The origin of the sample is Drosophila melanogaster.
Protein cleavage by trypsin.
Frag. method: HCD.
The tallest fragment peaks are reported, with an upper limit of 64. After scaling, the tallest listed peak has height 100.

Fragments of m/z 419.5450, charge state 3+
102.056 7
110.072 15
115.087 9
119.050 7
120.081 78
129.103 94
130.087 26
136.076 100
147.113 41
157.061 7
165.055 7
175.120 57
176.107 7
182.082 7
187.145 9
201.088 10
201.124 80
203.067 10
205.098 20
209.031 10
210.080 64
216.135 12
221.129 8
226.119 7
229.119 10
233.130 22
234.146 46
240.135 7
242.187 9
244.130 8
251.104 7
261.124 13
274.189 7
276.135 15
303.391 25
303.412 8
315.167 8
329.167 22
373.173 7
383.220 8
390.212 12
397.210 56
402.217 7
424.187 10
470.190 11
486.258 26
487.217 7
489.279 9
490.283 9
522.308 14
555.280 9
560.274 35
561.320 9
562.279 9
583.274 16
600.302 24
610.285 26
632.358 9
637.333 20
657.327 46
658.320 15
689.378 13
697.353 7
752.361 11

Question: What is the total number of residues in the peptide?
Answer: 10 residues.

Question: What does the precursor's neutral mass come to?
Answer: Evaluating 3 × (m/z − 1.00728) gives 1255.613 Da.

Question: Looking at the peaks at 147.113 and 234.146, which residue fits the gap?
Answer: The spacing comes out at 87.033. That corresponds to serine (S), residue mass 87.032.

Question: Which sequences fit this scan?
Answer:
1. LKEDNPYYSK	0.99

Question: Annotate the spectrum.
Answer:
y1 147.11
y2 234.15
y3 397.21
y4 560.27
y5 657.33
y5++ 329.17
b2 242.19
b4 486.26
b5 600.30
b6 697.35
y1-H2O 129.10
y1-NH3 130.09
y2-H2O 216.14
b5-NH3 583.27
int KED 373.17
int PYY 424.19
int KEDN 487.22
E immonium 102.06
Y immonium 136.08

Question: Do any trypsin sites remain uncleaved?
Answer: After K2; 1 in total.